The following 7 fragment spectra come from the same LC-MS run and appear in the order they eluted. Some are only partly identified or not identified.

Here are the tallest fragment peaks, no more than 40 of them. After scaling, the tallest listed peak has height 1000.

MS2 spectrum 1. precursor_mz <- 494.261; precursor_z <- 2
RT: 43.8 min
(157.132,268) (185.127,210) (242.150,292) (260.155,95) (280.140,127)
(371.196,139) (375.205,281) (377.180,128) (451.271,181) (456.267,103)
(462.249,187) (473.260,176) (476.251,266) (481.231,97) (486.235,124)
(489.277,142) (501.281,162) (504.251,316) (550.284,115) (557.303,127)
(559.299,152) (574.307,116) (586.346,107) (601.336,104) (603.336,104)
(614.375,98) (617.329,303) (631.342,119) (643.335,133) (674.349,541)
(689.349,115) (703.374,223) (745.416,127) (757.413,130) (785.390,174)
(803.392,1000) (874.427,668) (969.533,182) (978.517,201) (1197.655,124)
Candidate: LAEGLEAER (medium) or LAEGIEAER (very low)
Measured neutral mass: 986.507 Da
Peaks accounted for, assuming the first:
(157.132,268)(a2) (185.127,210)(b2) (242.150,292)(none) (260.155,95)(none) (280.140,127)(none)
(371.196,139)(b4) (375.205,281)(y3) (377.180,128)(none) (451.271,181)(none) (456.267,103)(none)
(462.249,187)(none) (473.260,176)(none) (476.251,266)(none) (481.231,97)(none) (486.235,124)(y4-18)
(489.277,142)(none) (501.281,162)(none) (504.251,316)(y4) (550.284,115)(none) (557.303,127)(none)
(559.299,152)(none) (574.307,116)(none) (586.346,107)(none) (601.336,104)(none) (603.336,104)(none)
(614.375,98)(none) (617.329,303)(y5) (631.342,119)(none) (643.335,133)(none) (674.349,541)(y6)
(689.349,115)(none) (703.374,223)(none) (745.416,127)(none) (757.413,130)(none) (785.390,174)(y7-18)
(803.392,1000)(y7) (874.427,668)(y8) (969.533,182)(none) (978.517,201)(none) (1197.655,124)(none)

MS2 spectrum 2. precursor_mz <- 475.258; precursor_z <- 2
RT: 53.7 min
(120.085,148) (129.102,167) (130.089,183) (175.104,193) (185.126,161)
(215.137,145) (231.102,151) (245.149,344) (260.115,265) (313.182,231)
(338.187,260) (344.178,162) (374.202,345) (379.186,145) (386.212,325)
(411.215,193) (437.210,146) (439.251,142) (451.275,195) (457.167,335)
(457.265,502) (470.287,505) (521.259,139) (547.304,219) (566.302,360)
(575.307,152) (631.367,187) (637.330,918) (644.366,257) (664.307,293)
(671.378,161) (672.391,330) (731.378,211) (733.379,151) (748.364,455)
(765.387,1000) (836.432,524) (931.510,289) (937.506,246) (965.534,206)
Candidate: LAQADLYR (low) or LAQADIYR (low)
Measured neutral mass: 948.501 Da
Peaks accounted for, assuming the first:
(120.085,148)(none) (129.102,167)(none) (130.089,183)(none) (175.104,193)(none) (185.126,161)(b2)
(215.137,145)(none) (231.102,151)(none) (245.149,344)(none) (260.115,265)(none) (313.182,231)(b3)
(338.187,260)(y2) (344.178,162)(none) (374.202,345)(none) (379.186,145)(none) (386.212,325)(none)
(411.215,193)(none) (437.210,146)(none) (439.251,142)(none) (451.275,195)(y3) (457.167,335)(none)
(457.265,502)(none) (470.287,505)(none) (521.259,139)(none) (547.304,219)(none) (566.302,360)(y4)
(575.307,152)(none) (631.367,187)(none) (637.330,918)(y5) (644.366,257)(none) (664.307,293)(none)
(671.378,161)(none) (672.391,330)(none) (731.378,211)(none) (733.379,151)(none) (748.364,455)(y6-17)
(765.387,1000)(y6) (836.432,524)(y7) (931.510,289)(none) (937.506,246)(none) (965.534,206)(none)

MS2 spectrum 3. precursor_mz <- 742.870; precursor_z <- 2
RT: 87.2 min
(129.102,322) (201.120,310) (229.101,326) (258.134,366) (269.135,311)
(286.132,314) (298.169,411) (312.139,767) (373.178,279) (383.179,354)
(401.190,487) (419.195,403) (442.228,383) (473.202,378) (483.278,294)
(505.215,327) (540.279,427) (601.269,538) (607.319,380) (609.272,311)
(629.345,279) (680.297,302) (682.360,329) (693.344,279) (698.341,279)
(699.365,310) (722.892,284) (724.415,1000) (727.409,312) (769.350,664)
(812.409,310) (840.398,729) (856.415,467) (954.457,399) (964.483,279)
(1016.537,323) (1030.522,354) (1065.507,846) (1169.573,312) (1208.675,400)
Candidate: unassigned
Measured neutral mass: 1483.725 Da

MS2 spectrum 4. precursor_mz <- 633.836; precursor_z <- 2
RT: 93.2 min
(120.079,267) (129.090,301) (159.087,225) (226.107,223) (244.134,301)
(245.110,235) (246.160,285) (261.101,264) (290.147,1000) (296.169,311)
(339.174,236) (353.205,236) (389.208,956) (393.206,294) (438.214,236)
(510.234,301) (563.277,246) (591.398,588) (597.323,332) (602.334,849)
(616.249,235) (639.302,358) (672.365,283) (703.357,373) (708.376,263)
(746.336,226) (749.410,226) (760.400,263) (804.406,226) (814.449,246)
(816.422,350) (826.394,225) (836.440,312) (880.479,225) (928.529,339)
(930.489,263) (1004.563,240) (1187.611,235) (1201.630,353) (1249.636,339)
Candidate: not identified
Measured neutral mass: 1265.657 Da

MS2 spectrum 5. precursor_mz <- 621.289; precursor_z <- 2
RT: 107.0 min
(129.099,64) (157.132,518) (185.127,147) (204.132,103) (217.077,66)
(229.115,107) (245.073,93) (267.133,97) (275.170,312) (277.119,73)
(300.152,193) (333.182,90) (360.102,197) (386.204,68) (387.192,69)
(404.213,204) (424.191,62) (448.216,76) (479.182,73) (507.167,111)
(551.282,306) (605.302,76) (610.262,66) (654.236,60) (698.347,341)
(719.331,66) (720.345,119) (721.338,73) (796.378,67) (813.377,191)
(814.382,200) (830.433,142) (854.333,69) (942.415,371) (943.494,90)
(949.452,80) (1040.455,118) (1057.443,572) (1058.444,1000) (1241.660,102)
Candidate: unassigned
Measured neutral mass: 1240.563 Da

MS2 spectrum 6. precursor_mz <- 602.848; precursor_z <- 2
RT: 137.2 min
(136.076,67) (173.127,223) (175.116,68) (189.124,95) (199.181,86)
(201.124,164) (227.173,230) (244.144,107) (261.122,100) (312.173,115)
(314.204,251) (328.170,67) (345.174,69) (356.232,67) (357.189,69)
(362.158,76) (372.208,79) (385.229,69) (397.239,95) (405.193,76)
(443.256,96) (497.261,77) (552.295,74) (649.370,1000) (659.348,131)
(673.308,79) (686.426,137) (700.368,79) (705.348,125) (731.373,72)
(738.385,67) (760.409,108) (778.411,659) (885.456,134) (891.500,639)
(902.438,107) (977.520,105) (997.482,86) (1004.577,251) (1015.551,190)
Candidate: SLLLEPYTLR (low) or SLLLEPYTIR (low)
Measured neutral mass: 1203.681 Da
Peaks accounted for, assuming the first:
(136.076,67)(immonium Y) (173.127,223)(a2) (175.116,68)(y1) (189.124,95)(none) (199.181,86)(none)
(201.124,164)(b2) (227.173,230)(none) (244.144,107)(none) (261.122,100)(int(PY)) (312.173,115)(none)
(314.204,251)(b3) (328.170,67)(none) (345.174,69)(none) (356.232,67)(none) (357.189,69)(none)
(362.158,76)(none) (372.208,79)(none) (385.229,69)(none) (397.239,95)(none) (405.193,76)(none)
(443.256,96)(none) (497.261,77)(none) (552.295,74)(none) (649.370,1000)(y5) (659.348,131)(none)
(673.308,79)(none) (686.426,137)(none) (700.368,79)(none) (705.348,125)(none) (731.373,72)(none)
(738.385,67)(none) (760.409,108)(y6-18) (778.411,659)(y6) (885.456,134)(none) (891.500,639)(y7)
(902.438,107)(none) (977.520,105)(none) (997.482,86)(none) (1004.577,251)(y8) (1015.551,190)(none)

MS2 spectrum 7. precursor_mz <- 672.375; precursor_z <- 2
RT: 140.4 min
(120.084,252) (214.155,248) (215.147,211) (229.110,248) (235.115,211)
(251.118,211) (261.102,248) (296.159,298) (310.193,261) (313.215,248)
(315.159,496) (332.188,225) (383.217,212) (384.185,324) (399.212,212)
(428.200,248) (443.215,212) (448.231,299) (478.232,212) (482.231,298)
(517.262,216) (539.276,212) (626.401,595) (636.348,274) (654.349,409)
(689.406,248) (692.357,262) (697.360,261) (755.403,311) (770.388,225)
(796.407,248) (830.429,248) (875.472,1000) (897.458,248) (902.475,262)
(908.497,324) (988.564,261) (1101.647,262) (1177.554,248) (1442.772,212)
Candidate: not identified
Measured neutral mass: 1342.735 Da

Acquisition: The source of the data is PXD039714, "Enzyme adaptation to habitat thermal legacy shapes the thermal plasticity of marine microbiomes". Experimental condition: organism: marine sediment microbial community; material: marine sediment proteome. Protein digestion was performed with trypsin. MS used: TripleTOF 5600.